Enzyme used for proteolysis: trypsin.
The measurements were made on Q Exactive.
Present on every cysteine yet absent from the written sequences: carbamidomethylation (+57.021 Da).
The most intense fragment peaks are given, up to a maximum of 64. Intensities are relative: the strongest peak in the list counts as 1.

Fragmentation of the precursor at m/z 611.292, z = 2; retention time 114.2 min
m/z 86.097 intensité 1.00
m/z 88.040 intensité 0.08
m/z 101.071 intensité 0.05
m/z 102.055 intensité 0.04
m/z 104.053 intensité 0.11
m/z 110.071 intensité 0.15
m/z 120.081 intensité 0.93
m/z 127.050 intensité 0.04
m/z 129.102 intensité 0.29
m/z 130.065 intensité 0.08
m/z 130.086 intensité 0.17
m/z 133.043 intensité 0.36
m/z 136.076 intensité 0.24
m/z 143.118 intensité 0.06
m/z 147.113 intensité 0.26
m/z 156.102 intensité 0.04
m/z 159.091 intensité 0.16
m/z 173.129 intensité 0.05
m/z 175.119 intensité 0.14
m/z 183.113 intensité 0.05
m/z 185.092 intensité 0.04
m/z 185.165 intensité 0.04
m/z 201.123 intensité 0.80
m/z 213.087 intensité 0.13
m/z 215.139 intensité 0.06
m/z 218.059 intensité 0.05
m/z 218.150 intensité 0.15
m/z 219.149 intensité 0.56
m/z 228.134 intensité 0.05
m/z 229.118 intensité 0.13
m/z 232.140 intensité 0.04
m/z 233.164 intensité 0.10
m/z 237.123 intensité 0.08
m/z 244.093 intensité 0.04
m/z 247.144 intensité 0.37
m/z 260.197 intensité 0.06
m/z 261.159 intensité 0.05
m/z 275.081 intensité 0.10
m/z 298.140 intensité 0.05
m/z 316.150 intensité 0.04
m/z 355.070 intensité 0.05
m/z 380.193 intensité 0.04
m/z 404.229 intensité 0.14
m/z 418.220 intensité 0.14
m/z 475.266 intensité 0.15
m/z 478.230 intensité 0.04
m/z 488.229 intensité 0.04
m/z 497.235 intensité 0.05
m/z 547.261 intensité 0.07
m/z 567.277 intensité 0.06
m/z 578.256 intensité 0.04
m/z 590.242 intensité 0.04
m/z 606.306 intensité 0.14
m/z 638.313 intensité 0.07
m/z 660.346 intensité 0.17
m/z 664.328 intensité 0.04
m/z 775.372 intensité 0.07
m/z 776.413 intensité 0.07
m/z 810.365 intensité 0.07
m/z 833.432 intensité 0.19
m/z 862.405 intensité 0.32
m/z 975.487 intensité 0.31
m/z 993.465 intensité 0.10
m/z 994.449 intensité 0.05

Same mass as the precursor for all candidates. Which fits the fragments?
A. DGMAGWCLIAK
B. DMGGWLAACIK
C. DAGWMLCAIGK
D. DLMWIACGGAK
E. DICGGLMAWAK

E, namely DICGGLMAWAK.

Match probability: 0.99
Interpreted peaks:
86.10: imm. L/I
88.04: a1
104.05: imm. M
129.10: y1-H2O
130.09: y1-NH3
133.04: imm. C(cam)
147.11: y1
159.09: imm. W
201.12: a2
218.15: y2
228.13: int(GGL)
229.12: b2
275.08: int(CGG)
380.19: y7-NH3²⁺
404.23: y3
475.27: y4
497.24: y9²⁺
606.31: y5
776.41: y7
833.43: y8
993.47: y9